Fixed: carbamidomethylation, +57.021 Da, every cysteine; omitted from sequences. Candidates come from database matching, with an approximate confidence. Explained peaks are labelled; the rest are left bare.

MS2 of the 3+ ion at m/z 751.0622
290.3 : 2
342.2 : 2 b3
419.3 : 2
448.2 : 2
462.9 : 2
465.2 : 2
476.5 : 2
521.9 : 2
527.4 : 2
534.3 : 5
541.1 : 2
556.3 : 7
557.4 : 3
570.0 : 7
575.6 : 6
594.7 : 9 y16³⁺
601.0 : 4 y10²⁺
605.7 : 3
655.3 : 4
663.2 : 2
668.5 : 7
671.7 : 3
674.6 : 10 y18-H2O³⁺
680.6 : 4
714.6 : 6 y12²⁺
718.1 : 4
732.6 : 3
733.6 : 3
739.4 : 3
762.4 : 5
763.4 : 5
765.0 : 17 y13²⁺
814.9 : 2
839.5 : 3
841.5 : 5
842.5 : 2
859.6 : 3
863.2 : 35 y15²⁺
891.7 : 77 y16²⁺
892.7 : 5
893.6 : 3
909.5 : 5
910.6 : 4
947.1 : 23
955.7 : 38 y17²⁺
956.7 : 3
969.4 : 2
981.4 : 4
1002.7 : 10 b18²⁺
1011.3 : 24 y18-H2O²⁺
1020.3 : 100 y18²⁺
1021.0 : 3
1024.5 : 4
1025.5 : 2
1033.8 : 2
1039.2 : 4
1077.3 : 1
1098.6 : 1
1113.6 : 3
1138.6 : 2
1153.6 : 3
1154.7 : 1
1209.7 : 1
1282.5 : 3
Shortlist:
1) VIEQGPVTQVFENPQHTVTK: almost certain
Elemental formula: C100H159N27O32
Calculated monoisotopic mass: 2250.1644 Da
Mass error: +0.1 ppm
Matched intensity: 64%
Cleavages seen: 8 of 19
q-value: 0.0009
Protein: ABC transporter ATP-binding protein (NWMN_0780, A0A0H3K7P8)
Position in protein: 219-238
Taxon: Staphylococcus aureus
Residues the ladder does not order: V1-I2, P6-V7, Q9-V10, F11-V18, T19-K20

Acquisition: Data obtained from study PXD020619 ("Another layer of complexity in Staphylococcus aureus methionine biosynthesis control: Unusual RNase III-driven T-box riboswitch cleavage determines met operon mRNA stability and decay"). Organism of origin: Staphylococcus aureus subsp. aureus str. Newman. The sample: strain: Newman; material: cells; medium: chemically defined medium without methionine; treatment: methionine addition after methionine deprivation; dose: 10 mM methionine. Protease used: trypsin. Fragments were measured at unit resolution, so match them within 0.5 m/z.